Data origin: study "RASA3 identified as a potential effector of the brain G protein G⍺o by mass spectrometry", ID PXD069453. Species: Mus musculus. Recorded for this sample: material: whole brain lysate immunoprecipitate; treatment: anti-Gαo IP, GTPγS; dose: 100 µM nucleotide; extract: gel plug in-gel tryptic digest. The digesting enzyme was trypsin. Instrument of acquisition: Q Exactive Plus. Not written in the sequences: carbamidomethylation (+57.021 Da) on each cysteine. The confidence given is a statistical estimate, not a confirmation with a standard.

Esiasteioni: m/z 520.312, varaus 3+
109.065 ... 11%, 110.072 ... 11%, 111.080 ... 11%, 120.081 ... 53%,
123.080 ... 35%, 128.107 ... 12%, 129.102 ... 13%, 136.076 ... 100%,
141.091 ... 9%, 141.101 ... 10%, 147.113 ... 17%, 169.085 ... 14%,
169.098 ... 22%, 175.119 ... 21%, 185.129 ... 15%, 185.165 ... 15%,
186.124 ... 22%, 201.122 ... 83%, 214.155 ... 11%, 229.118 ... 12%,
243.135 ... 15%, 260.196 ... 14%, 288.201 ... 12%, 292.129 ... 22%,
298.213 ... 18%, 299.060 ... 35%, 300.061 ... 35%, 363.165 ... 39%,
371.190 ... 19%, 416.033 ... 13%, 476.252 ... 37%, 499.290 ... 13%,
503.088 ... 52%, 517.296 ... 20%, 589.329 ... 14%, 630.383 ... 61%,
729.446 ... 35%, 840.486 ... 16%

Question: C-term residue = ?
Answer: Lysine, i.e. K.

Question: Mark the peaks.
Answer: y_1 +K (147.113); y_2 +I (260.196); y_4 +EQ (517.296); y_5 +L (630.383); y_6 +V (729.446); b_2 +YQ (292.129); b_3 +A (363.165); b_4 +L (476.252); b_5 +L (589.329); y_1-H2O (129.102); y_4-H2O (499.290); y_7-NH3 (840.486); AL internal (185.129); LE internal (243.135); ALL internal (298.213); LEQ internal (371.190); immonium Y (136.076)

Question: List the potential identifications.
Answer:
1) YQALLLQVLEQIK	0.99

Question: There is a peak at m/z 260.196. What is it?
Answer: The peak at m/z 260.196 comes from y_2, that is, the last 2 residues (IK), charge 1+.

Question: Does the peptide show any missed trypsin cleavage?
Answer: The peptide contains none.

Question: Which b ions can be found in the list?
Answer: b2, b3, b4 and b5.

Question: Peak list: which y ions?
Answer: y1, y2, y4, y5 and y6.